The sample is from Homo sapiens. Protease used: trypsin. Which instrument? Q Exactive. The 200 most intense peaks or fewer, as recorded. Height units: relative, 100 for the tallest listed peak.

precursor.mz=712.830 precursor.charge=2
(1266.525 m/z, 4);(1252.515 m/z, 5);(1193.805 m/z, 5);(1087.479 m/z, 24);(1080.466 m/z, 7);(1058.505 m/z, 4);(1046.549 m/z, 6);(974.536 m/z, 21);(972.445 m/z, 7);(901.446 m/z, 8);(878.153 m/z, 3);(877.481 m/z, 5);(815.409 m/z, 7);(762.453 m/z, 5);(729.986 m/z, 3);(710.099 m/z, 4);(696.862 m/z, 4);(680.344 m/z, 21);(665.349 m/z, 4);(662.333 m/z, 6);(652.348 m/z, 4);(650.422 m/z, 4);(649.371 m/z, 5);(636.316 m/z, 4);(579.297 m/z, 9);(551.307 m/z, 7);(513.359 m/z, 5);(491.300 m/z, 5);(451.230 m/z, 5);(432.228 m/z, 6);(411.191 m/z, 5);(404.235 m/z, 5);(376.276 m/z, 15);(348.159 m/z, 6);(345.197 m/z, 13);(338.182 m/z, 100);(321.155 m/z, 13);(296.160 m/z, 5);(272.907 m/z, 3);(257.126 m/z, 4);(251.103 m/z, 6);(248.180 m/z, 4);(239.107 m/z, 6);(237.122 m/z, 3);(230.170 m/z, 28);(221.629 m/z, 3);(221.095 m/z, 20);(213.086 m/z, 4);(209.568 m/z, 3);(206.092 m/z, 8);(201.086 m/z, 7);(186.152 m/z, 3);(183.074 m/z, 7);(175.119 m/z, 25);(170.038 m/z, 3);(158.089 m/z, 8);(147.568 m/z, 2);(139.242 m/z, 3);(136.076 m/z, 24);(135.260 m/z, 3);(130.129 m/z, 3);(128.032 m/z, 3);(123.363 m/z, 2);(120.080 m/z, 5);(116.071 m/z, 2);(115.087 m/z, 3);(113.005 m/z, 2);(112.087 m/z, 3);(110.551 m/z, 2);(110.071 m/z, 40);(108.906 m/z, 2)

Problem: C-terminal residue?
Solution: R, that is, arginine.

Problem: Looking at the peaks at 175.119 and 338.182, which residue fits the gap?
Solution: gap=163.063; residue=tyrosine (Y); residue mass=163.063

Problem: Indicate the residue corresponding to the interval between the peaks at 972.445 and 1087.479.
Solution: Gap: 115.034 | Match: aspartate (D) | Residue mass: 115.027

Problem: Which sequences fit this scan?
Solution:
  (+229.16)-DSFTYEDYR (0.99)

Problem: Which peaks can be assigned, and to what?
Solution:
112.087  imm(R-NH3)
120.080  imm(F)
130.129  reporter
136.076  imm(Y)
175.119  y1
230.170  intact tag
321.155  y2-NH3
338.182  y2
345.197  b1
404.235  a2
432.228  b2
551.307  a3
579.297  b3
652.348  a4
662.333  b4-H2O
680.344  b4
972.445  b6
1080.466  y8
1087.479  b7

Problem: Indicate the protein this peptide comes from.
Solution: Actin-histidine N-methyltransferase (SETD3, Q86TU7), residues 237 to 245.

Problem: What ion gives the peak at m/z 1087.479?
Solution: The peak at m/z 1087.479 is the ion b7, which here means the first 7 residues (DSFTYED), charge 1+.

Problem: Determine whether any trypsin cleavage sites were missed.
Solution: No.

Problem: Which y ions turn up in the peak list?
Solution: y1, y2 and y8.